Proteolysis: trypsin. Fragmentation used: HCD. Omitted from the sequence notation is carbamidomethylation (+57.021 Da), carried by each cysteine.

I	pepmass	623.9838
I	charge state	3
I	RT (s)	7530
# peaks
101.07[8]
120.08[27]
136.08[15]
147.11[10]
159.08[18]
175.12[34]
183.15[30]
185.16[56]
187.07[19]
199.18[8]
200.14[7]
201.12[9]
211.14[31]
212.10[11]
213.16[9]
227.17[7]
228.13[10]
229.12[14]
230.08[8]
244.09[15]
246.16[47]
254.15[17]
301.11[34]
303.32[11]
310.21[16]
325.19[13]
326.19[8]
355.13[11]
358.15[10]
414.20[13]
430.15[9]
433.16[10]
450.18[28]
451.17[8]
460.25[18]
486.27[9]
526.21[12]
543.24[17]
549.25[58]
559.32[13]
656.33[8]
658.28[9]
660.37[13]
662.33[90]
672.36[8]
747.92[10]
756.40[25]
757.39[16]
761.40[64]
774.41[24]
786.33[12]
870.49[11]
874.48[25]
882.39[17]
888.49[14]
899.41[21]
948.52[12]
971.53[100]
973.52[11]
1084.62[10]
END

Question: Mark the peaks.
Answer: 175.12 y1 +R, 450.18 y3 +CD, 549.25 y4 +V, 662.33 y5 +I, 761.40 y6 +V, 874.48 y7 +L, 971.53 y8 +P, 486.27 y8(2+), 1084.62 y9 +L, 187.07 b2 +DA, 301.11 b3 +N, 414.20 b4 +L, 543.24 b5 +E, 786.33 b7 +DQ, 899.41 b8 +L, 433.16 y3-NH3, 526.21 b5-NH3, 882.39 b8-NH3, 159.08 a2, 183.15 internal-LP-CO, 185.16 internal-LV-CO, 200.14 internal-NL-CO, 211.14 internal-LP, 213.16 internal-LV, 228.13 internal-NL, 244.09 internal-DQ, 310.21 internal-PLV, 101.07 Imm-Q

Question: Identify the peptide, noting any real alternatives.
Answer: DANLEDQLPLVIVCDR (very strong)

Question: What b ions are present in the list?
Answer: b2, b3, b4, b5, b7 and b8.